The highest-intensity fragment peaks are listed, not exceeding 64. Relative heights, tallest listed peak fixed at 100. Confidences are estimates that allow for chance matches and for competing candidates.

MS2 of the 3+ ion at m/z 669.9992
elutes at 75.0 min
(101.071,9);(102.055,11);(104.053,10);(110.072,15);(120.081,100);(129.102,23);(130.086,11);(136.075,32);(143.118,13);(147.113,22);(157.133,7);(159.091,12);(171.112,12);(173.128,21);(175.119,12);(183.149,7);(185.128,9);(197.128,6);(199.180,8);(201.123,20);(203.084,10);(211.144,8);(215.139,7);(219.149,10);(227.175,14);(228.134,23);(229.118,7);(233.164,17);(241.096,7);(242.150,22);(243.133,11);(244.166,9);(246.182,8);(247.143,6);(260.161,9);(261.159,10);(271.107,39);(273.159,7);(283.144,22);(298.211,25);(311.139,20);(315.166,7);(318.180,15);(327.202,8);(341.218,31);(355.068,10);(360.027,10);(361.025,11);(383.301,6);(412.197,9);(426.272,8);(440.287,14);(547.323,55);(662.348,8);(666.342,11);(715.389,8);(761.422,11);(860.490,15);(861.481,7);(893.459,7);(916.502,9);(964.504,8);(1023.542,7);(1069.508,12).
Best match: ISNLSESMTEADLEELVK (90%)
Theoretical neutral mass: 2006.9718 Da
Explained intensity: 15%
Bonds covered: 5 of 17
From protein: Eukaryotic translation initiation factor 3 subunit G-1 (eIF3g1, Q9W4X7)
Protein positions: 192-209
Protein's organism: Drosophila melanogaster
Assigned peaks:
147.113: y1 +K
246.182: y2 +V
916.502: y8
201.123: b2 +IS
315.166: b3 +N
129.102: y1-H2O
130.086: y1-NH3
173.128: a2
102.055: Imm-E
104.053: Imm-M

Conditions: The biological material was derived from Drosophila melanogaster. Digestion of the proteins employed trypsin. Which instrument and fragmentation? Q Exactive and HCD.